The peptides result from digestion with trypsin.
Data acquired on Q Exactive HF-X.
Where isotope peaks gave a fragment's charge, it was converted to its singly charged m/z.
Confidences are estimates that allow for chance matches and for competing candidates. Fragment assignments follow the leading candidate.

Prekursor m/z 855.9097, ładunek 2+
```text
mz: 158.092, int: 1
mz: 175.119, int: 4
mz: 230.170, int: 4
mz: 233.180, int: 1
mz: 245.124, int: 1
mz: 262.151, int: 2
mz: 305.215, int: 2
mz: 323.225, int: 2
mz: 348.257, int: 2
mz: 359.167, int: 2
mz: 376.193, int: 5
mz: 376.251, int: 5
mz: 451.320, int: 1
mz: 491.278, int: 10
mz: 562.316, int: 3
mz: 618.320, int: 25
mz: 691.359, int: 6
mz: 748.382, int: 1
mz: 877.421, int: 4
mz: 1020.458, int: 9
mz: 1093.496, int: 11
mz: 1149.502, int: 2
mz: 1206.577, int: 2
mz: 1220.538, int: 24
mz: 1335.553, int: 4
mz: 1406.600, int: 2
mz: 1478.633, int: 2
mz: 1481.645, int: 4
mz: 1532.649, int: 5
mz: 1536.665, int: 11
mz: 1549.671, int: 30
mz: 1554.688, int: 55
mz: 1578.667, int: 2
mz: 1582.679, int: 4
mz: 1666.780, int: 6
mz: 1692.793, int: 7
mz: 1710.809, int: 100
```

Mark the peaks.
175.12: y1; 262.15: y2; 376.19: y3; 618.32: y5; 1020.46: y9; 1149.50: y10; 1220.54: y11; 1335.55: y12; 376.25: b1; 491.28: b2; 562.32: b3; 691.36: b4; 748.38: b5; 877.42: b6; 1093.50: b8; 1206.58: b9; 158.09: y1-NH3; 245.12: y2-NH3; 359.17: y3-NH3; 348.26: a1; 1710.81: precursor; 305.22: tag ion

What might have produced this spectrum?
(tmtpro)-ADAEGETDLENSR (confidence 0.99)

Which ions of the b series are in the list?
b1, b2, b3, b4, b5, b6, b8 and b9.

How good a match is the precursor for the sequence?
The m/z should be 855.9087 in theory, so the error is +1.2 ppm.

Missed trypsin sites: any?
No.

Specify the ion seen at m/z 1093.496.
The ion observed at m/z 1093.496 is b8. It represents the first 8 residues (ADAEGETD), charge 1+.